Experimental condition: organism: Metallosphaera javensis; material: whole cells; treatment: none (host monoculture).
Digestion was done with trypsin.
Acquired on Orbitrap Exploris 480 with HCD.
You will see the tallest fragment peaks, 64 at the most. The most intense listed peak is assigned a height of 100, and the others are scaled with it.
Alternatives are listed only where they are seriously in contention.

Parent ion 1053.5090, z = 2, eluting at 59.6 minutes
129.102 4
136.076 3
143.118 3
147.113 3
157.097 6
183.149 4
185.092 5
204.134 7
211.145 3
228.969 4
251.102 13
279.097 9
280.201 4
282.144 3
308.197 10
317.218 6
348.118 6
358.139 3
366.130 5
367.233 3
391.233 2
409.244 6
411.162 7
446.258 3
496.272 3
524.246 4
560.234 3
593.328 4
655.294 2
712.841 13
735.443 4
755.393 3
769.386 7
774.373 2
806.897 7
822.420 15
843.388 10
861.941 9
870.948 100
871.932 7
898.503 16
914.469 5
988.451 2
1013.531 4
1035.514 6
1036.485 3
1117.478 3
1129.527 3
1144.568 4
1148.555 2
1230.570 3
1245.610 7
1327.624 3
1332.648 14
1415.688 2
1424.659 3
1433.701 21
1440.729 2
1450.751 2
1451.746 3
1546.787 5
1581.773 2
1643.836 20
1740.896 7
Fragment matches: {"y1 +K": 147.11, "y2 +G": 204.13, "y3 +I": 317.22, "y4 +E": 446.26, "y5 +F": 593.33, "y6 +K[Methyl]": 735.44, "y7 +Y": 898.50, "y8 +D": 1013.53, "y9 +M": 1144.57, "y10 +T": 1245.61, "y11 +S": 1332.65, "y12 +T": 1433.70, "y13 +I": 1546.79, "y14 +P": 1643.84, "y14²⁺": 822.42, "y15 +P": 1740.90, "y15²⁺": 870.95, "y16²⁺ +S": 914.47, "b2 +DY": 279.10, "b3 +S": 366.13, "b5 +PP": 560.23, "b7 +IT": 774.37, "y1-H2O": 129.10, "y12-H2O": 1415.69, "y15-H2O²⁺": 861.94, "b3-H2O": 348.12, "b8-H2O": 843.39, "a2": 251.10, "int SP-CO": 157.10, "int PI-CO": 183.15, "int SP": 185.09, "int PI": 211.15, "int SPP": 282.14, "int PPI": 308.20, "int PPIT": 409.24, "imm Y": 136.08}
Peptide: DYSPPITSTMDYK[Methyl]FEIGK - probable, 90%
PTMs: methylation on K13 | Theoretical neutral mass: 2105.0027 Da | Bonds covered: 16 of 17 | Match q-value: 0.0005 | Measured neutral mass: 2105.003 Da | Residues whose order the peaks leave open: D1-Y2